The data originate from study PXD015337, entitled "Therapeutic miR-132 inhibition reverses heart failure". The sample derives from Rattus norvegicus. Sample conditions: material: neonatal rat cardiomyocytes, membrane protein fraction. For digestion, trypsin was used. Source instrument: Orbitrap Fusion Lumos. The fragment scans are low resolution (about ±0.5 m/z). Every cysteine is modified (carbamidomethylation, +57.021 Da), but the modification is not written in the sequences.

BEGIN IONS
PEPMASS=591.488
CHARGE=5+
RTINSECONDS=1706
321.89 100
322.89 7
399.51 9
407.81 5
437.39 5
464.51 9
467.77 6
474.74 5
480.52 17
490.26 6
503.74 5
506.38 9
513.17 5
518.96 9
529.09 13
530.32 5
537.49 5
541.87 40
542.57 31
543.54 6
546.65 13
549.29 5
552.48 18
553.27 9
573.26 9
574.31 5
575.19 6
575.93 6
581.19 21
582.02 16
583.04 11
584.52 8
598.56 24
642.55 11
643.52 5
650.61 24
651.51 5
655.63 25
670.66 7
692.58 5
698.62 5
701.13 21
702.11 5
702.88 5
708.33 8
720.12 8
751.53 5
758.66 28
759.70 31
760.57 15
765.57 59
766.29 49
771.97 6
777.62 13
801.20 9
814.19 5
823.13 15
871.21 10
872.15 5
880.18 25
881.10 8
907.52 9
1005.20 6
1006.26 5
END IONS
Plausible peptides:
#1 KDTQTVHSNALNEDTQDELGDPRLEK (99%)
Matched intensity: 40%; Source protein: Alpha-2-macroglobulin receptor-associated protein (Lrpap1, Q99068); Protein positions: 131-156
Peak labels: 321.89 = y5^2, 407.81 = y7^2, 464.51 = y8^2, 650.61 = y11^2, 701.13 = y12^2, 758.66 = y13^2, 823.13 = y14^2, 880.18 = y15^2, 541.87 = b10^2, 598.56 = b11^2, 720.12 = b13^2, 480.52 = b13^3, 777.62 = b14^2, 552.48 = b15^3, 642.55 = y5 or y17-H2O^3